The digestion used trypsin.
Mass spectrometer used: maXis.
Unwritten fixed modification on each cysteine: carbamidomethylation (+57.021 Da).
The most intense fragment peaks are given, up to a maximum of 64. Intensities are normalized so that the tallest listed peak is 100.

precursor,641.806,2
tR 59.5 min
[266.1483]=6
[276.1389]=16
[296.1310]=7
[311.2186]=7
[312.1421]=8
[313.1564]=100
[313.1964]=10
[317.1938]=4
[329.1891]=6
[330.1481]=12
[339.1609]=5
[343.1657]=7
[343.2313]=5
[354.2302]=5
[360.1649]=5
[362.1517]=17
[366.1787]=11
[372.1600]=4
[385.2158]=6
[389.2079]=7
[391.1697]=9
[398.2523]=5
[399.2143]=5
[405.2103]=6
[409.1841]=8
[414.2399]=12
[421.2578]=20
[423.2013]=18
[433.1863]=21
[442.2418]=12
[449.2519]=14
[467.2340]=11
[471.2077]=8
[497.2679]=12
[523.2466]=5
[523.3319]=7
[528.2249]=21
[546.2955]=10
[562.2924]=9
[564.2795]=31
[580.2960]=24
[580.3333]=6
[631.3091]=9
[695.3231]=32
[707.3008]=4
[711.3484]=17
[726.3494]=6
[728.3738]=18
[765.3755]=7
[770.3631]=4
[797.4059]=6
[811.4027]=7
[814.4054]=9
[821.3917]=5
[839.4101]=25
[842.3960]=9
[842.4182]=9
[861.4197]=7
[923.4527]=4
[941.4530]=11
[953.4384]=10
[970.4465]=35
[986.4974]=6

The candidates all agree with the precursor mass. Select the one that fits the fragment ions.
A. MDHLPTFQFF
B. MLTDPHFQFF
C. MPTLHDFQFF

Candidate C: MPTLHDFQFF.

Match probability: 95%
Annotated peaks: 313.1564 = y_2, 953.4384 = y_7, 330.1481 = b_3, 580.2960 = b_5, 695.3231 = b_6, 842.3960 = b_7, 970.4465 = b_8, 312.1421 = b_3-H2O, 562.2924 = b_5-H2O, 339.1609 = b_6-H2O++, 366.1787 = internal LHD, 449.2519 = internal PTLH, 528.2249 = internal HDFQ, 564.2795 = internal PTLHD, 711.3484 = internal PTLHDF